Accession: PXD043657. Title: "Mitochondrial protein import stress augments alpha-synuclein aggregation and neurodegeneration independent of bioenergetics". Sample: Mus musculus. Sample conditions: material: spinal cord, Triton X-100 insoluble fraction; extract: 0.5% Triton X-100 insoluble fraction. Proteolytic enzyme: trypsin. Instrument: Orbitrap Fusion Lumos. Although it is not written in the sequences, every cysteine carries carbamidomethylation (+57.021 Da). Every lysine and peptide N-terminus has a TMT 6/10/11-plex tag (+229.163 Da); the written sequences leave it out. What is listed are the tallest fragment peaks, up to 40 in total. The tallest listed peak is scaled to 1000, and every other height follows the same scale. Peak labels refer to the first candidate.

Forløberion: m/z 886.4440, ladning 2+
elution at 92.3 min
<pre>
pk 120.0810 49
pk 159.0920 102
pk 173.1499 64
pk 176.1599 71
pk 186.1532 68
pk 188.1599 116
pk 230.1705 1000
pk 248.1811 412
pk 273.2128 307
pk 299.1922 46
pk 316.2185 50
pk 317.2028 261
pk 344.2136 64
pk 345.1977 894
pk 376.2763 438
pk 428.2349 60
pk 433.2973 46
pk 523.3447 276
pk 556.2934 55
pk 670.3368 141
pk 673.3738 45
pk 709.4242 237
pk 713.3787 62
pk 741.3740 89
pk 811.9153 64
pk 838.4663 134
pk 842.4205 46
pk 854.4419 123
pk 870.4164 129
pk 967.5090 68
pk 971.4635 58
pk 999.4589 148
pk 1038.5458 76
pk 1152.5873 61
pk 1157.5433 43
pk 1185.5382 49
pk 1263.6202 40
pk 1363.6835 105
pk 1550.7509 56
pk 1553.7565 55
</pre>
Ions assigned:
* 376.2763 = y1 +K
* 523.3447 = y2 +F
* 709.4242 = y3 +W
* 838.4663 = y4 +E
* 967.5090 = y5 +E
* 1038.5458 = y6 +A
* 1152.5873 = y7 +N
* 345.1977 = b1 +N(deam)
* 1263.6202 = y8-NH3
* 1363.6835 = y9-CH4SO
* 428.2349 = b2-CH4SO
* 556.2934 = b3-CH4SO
* 670.3368 = b4-CH4SO
* 741.3740 = b5-CH4SO
* 870.4164 = b6-CH4SO
* 999.4589 = b7-CH4SO
* 1185.5382 = b8-CH4SO
* 317.2028 = a1
* 854.4419 = parent-CH4SO++
* 120.0810 = imm F
* 159.0920 = imm W
* 230.1705 = tag ion
Rank 1: N(deam)M(ox)QNAEEWFK
Posterior probability: 0.90
Next best: none
Modified residues: deamidation on N1 and oxidation on M2 | Elemental formula: C73[13C]8H120N16[15N]2O24S | Calculated mass: 1770.8653 Da | Precursor error: +4.6 ppm | Intensity explained: 73% | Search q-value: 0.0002 | From protein: Neurofilament light polypeptide (Nefl, P08551) | Location: 273-282 | Neutral mass: 1770.873 Da | Residues the ladder does not order: M2-Q3